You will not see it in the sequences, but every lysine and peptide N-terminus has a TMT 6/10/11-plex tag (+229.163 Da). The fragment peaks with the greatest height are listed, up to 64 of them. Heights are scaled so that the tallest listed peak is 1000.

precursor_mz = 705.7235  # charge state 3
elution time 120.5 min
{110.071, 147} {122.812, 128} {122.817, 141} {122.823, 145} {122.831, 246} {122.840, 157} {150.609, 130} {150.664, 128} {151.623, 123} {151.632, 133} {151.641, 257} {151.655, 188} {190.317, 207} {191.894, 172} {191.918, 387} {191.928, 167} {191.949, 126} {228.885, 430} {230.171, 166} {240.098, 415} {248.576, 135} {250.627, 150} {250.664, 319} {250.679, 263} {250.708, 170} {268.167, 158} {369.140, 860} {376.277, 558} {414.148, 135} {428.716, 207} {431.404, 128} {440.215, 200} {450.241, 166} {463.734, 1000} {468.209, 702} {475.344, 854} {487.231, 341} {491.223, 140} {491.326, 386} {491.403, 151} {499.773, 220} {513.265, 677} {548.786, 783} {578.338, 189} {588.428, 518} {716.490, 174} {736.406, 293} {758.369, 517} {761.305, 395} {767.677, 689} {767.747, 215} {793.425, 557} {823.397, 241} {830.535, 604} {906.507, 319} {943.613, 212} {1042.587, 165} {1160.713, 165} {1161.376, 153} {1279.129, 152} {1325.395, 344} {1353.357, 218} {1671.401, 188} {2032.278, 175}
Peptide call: EHFDPAVALLGGTDSK (secure)
Mods: only the fixed ones
Elemental formula: C89[13C]8H153N21[15N]2O29
Calculated mass: 2114.1414 Da
Precursor mass error: +3.5 ppm
Cleavages seen: 9 of 15
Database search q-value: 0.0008
Precursor neutral mass: 2114.149 Da
Identified fragments:
immonium H	110.071
intact tag	230.171
internal PAV	268.167
y1	376.277
b6++	463.734
b7++	513.265
b8++	548.786
y3	578.338
y5	736.406
b4	758.369
y6	793.425
y7	906.507

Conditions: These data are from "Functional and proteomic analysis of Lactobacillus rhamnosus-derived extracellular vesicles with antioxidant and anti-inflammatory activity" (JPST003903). The sample comes from Lacticaseibacillus rhamnosus. The sample: strain: BS-Pro-8 (KCTC 15876BP); material: bacterial vesicles (extracellular vesicles and cell-derived vesicles, pooled); method: TMT 6-plex, nano-LC C18, Orbitrap Exploris 480; tmt channels: extracellular vesicles and cell-derived vesicles. The proteins had been digested by trypsin. Fragmentation = HCD.